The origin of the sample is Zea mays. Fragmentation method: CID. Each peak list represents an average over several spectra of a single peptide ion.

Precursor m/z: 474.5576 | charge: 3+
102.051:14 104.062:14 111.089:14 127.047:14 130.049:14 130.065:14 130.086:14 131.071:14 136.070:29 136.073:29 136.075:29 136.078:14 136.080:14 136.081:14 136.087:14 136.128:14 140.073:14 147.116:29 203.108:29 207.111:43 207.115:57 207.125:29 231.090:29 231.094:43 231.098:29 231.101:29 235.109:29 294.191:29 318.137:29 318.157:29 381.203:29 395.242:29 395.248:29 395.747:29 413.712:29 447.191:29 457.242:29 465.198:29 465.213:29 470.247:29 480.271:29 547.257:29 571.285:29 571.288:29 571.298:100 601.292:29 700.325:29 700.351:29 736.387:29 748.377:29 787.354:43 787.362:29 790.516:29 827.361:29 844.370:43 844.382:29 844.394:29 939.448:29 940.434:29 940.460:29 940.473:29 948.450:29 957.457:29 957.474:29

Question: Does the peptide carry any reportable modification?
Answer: The answer is no.

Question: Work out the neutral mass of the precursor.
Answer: 1420.651 Da, obtained as 3 × (m/z − 1.00728).

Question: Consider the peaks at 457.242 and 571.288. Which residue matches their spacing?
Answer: Observed 114.046, residue mass 114.043, matched to asparagine (N).

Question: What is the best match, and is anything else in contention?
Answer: AYTEIGSENYFK (prob. 99%)

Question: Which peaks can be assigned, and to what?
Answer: {"a2": 207.111, "Imm-Y": 136.075, "y1": 147.116, "b2": 235.109, "y2": 294.191, "b3-H2O": 318.137, "b4-H2O": 447.191, "y3": 457.242, "b4": 465.198, "y8-H2O++": 470.247, "y4": 571.288, "y5": 700.325, "y6": 787.362, "y7-NH3": 827.361, "y7": 844.382, "y8-H2O": 939.448, "y8-NH3": 940.434, "y8-H2O iso1": 940.460, "y8": 957.474, "y1-NH3": 130.086}

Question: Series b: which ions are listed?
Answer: b2 and b4.

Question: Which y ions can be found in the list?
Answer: y1, y2, y3, y4, y5, y6, y7 and y8.

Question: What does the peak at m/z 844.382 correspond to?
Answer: You are looking at y7 at m/z 844.382, which corresponds to the last 7 residues (GSENYFK), charge 1+.